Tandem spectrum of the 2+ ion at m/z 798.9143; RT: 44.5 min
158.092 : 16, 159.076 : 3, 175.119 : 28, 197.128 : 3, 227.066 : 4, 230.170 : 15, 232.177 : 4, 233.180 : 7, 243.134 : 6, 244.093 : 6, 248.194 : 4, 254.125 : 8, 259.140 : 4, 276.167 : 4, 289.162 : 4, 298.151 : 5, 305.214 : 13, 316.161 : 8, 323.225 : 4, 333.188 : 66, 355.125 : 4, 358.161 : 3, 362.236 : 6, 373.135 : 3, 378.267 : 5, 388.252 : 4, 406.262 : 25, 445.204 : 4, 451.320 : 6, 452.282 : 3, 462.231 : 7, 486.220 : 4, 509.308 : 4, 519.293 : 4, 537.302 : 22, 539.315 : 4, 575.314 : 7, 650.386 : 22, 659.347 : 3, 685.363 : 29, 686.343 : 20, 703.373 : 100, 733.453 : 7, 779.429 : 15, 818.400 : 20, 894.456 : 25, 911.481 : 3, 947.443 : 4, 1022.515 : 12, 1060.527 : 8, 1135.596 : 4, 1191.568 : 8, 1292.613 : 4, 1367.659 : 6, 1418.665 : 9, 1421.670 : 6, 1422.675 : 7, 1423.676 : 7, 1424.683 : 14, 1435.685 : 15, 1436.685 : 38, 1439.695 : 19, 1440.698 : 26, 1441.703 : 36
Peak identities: y1 +R 175.12, y2 +T 276.17, y3 +G 333.19, y4 +E 462.23, y5 +L 575.31, y6 +Q 703.37, y7 +D 818.40, y8 +E 947.44, y9 +L 1060.53, y10 +M 1191.57, b1 +(tmtpro)-T 406.26, b2 +M 537.30, b3 +L 650.39, b4 +E 779.43, b5 +D 894.46, b6 +Q 1022.52, b7 +L 1135.60, y1-NH3 158.09, y2-NH3 259.14, y3-NH3 316.16, y4-NH3 445.20, y6-H2O 685.36, y6-NH3 686.34, b2-H2O 519.29, a1 378.27, a2 509.31, GT internal 159.08, LE internal 243.13, DQ internal 244.09, EDQ-H2O internal 355.13, LED internal 358.16, EDQ internal 373.14, LEDQ internal 486.22, intact tag 305.21
Candidate peptides:
- (tmtpro)-TMLEDQLEGTR (99%)
Mods: a TMTpro tag on the N-terminus
Formula: C60[13C]7H114N16[15N]2O24S
Calculated monoisotopic mass: 1595.8150 Da
Error: -0.6 ppm
Matched intensity: 65%
Protein match: Coiled coil domain containing 88A (Ccdc88a, A0ABK0LW68)
Observed mass: 1595.814 Da
Order not fixed by the main ion series: none

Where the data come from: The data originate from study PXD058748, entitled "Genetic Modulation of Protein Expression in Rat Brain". Sampled organism(s): Rattus norvegicus. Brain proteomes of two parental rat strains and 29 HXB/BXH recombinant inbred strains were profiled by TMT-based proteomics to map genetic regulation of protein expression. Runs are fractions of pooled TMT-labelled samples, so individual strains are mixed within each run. Sample details: material: whole brain. Cleavage enzyme: trypsin. The measurements used Orbitrap Fusion as the mass spectrometer and HCD for fragmentation.